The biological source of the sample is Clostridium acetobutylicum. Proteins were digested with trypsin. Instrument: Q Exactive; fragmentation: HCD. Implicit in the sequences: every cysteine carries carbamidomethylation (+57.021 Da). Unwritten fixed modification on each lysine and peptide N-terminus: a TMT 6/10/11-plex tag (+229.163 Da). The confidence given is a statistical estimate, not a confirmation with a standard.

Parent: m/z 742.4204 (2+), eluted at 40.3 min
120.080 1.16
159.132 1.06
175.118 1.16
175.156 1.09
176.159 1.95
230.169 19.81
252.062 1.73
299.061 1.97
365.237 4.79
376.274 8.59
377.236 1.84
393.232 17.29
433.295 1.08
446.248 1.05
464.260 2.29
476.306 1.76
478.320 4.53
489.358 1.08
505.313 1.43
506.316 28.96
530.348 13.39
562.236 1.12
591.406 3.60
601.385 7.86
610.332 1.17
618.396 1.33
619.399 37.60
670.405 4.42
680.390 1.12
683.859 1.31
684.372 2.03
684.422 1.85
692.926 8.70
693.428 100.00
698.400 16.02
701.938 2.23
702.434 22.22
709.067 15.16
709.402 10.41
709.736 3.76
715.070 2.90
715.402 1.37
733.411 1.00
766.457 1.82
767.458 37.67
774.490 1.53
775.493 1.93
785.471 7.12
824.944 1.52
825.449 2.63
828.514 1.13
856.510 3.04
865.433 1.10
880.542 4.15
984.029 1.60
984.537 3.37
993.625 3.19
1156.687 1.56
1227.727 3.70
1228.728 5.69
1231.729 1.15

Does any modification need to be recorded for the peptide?
Yes. On the peptide: phosphorylation on S5.

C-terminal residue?
The residue is lysine (K).

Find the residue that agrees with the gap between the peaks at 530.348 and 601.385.
A residue mass of 71.037, that of alanine (A), matches the observed gap of 71.037.

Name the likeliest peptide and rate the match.
YIIPS(ph)APGK
Probability: 0.99

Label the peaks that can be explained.
693.428,parent-H3PO4^2
767.458,y6-H3PO4
619.399,b3
506.316,b2
230.169,whole tag
393.232,b1
530.348,y3
376.274,y1
601.385,y4
785.471,b5-H3PO4
365.237,a1
478.320,a2
670.405,y5-H3PO4
880.542,y7-H3PO4
591.406,a3
993.625,y8-H3PO4
856.510,b6-H3PO4
865.433,y6
433.295,y2
733.411,parent-H2O^2

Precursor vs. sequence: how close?
Compared with the calculated m/z (742.4199), the error amounts to +0.6 ppm.

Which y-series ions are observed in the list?
y1, y2, y3, y4 and y6.

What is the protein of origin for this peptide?
Aspartokinase (CA_C0278, Q97MC0), residues 34 to 42.

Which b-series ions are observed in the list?
b1, b2 and b3.